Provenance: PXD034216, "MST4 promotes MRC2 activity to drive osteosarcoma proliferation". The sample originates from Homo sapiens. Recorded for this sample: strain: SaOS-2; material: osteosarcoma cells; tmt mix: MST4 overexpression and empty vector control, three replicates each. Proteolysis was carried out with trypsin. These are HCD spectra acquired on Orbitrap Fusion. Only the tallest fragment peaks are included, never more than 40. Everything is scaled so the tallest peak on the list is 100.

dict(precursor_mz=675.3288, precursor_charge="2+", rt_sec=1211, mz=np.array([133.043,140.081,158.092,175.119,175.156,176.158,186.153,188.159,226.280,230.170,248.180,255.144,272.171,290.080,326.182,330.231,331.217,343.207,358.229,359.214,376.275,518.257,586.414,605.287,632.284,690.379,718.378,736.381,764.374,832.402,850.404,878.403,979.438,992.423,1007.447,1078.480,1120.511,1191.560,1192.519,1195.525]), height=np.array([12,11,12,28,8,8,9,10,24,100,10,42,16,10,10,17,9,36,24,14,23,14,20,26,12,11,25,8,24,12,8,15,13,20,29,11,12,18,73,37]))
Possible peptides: {"[TMT6plex]-QC[Carbamidomethyl]SIC[Carbamidomethyl]EAPR": "99%"}
Elemental formula: C51[13C]4H93N16[15N]O18S2
Calculated monoisotopic mass: 1348.6430 Da
Explained intensity: 60%
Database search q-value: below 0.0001
From protein: Calpain-15 (CAPN15, O75808)
Protein's organism: Homo sapiens
Order not fixed by the main ion series: none
Explained peaks: imm. C(cam) at 133.043, y1-NH3 at 158.092, y1 at 175.119, tag ion at 230.170, y2-NH3 at 255.144, y2 at 272.171, internal C[Carbamidomethyl]E at 290.080, y3-NH3 at 326.182, a1 at 330.231, y3 at 343.207, b1 at 358.229, b2 at 518.257, b3 at 605.287, y5 at 632.284, a4 at 690.379, b4 at 718.378, y7 at 832.402, a5 at 850.404, b5 at 878.403, y8 at 992.423, b6 at 1007.447, b7 at 1078.480